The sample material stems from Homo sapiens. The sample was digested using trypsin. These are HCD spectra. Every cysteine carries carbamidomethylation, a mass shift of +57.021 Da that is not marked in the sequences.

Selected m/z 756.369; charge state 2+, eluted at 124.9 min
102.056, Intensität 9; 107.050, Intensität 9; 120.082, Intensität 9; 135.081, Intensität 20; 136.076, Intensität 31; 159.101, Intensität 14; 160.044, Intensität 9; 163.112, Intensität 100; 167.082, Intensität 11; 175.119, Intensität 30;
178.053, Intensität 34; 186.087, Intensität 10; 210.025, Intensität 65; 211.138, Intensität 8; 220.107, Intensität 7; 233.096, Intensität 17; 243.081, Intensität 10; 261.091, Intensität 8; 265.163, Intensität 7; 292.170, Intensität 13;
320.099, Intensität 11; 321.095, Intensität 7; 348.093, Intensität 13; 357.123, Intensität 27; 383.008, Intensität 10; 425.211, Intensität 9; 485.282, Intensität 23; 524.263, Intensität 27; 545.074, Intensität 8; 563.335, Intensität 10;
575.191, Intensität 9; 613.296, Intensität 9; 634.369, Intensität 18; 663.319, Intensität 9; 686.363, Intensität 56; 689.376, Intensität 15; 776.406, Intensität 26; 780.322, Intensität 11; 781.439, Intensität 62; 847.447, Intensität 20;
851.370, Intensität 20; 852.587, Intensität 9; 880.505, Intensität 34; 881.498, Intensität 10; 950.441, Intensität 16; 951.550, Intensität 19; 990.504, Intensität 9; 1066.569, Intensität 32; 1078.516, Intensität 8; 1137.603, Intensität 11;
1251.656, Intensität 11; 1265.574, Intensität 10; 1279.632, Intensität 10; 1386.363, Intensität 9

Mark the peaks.
y1 (175.119), y4 (563.335), y5 (634.369), y6 (781.439), y7 (880.505), y8 (951.550), y9 (1066.569), y10 (1137.603), y11 (1251.656), b2 (261.091), b2-18 (243.081), b3-18 (357.123), a1 (102.056), a2 (233.096), immonium F (120.082)

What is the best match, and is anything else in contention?
EMNADAVFAFQLR (confidence 99%)